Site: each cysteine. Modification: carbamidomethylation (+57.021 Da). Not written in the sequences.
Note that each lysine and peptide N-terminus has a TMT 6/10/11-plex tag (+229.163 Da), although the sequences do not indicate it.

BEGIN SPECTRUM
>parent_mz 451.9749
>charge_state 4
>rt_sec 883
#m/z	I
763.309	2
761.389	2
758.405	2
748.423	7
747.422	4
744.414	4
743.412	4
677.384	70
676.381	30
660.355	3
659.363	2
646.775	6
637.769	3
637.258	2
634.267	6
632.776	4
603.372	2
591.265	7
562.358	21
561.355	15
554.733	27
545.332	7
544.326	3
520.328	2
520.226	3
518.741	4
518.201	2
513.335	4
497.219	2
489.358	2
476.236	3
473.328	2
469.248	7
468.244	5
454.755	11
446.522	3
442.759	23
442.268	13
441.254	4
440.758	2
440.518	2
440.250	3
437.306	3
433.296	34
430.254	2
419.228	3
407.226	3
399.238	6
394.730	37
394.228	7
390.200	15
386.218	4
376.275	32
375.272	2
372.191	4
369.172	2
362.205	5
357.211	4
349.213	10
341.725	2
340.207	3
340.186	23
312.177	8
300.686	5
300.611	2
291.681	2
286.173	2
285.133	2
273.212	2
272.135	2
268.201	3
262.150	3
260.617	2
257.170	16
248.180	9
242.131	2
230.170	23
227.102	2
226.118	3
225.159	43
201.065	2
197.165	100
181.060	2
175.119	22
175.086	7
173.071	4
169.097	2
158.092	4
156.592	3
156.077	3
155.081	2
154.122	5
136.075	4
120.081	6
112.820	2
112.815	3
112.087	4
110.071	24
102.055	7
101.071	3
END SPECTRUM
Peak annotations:
376.275 → y1 +K
513.335 → y2 +H
257.170 → y2++
300.686 → y3++ +S
349.213 → y4++ +P
476.236 → b2 +MD
591.265 → b3 +D
497.219 → b6++ +MDR
554.733 → b7++ +D
646.775 → b9++ +PS
291.681 → y3-H2O++
340.207 → y4-H2O++
637.769 → b9-H2O++
110.071 → immonium H
112.087 → immonium R-NH3
230.170 → whole tag
Call: MDDMDRDPSHK
Probability: 0.99
Elemental formula: C68[13C]8H123N19[15N]2O25S2 | Monoisotopic mass: 1803.8649 Da | Intensity explained: 20% | Backbone bonds with an ion: 7 of 10

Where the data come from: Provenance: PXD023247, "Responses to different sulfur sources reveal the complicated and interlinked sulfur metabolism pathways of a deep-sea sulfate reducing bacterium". Source organism: Oceanidesulfovibrio marinus. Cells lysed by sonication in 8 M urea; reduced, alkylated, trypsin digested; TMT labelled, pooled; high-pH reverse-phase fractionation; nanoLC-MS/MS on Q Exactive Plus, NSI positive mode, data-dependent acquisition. Recorded for this sample: run type: fraction series; strain: CS1; material: cells. The sample was digested using trypsin. Acquisition details: instrument Q Exactive Plus, fragmentation HCD.